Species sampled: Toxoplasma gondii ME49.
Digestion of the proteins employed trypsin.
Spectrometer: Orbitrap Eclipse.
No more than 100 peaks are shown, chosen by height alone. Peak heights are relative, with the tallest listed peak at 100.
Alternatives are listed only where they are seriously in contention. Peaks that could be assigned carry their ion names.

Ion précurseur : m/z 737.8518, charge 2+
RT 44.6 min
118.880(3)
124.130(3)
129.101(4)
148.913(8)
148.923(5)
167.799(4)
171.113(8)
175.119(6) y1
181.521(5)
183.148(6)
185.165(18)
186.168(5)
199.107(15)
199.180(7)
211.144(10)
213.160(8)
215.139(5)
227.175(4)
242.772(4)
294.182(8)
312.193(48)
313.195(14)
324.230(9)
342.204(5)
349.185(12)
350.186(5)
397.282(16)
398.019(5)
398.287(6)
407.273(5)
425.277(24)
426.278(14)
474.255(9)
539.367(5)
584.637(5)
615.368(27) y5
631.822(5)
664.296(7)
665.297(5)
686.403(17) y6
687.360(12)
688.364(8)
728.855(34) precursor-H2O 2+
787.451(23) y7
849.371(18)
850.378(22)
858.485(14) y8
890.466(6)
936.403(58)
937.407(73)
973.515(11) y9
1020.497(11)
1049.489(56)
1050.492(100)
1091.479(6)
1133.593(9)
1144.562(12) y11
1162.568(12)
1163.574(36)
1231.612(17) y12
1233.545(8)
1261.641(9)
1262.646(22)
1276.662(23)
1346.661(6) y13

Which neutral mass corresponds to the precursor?
Taking the proton mass 1.00728 off the m/z and then multiplying by 2 gives 1473.689 Da.

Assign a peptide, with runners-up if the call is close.
1. QDSGNDATAPVMLR [0.99]

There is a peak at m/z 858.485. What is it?
m/z 858.485 is y8: the last 8 residues (ATAPVMLR), charge 1+.